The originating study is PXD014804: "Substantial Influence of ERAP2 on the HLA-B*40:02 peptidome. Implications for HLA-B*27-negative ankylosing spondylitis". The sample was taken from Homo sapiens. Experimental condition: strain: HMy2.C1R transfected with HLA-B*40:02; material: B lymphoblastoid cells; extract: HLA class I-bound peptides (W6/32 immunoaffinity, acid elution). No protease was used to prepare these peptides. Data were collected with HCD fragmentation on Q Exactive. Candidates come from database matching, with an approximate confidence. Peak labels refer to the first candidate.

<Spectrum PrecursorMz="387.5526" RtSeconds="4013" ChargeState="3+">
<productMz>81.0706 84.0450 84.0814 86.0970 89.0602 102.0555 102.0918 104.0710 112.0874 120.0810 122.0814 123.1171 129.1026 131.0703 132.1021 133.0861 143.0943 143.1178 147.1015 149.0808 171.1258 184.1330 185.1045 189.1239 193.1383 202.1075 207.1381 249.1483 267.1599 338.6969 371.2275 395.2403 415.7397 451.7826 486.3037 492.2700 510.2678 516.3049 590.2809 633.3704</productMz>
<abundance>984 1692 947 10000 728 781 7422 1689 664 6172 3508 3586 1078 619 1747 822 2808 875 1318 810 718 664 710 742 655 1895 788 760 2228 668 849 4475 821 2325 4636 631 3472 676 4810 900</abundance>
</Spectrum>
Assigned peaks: 132.1021 y1 +L | 486.3037 y4 +PRT | 633.3704 y5 +F | 395.2403 y6(2+) +R | 451.7826 y7(2+) +I | 516.3049 y8(2+) +E | 510.2678 b4-18 | 102.0555 a1 | 84.0450 Imm-E-18 | 86.0970 Imm-L/I | 112.0874 Imm-R-17 | 120.0810 Imm-F
Proposed peptides: {"EEIRFPRTL": "very strong"}
Modifications: none
Intensity explained: 46%
Precursor neutral mass: 1159.636 Da
Residues whose order the peaks leave open: P6-T8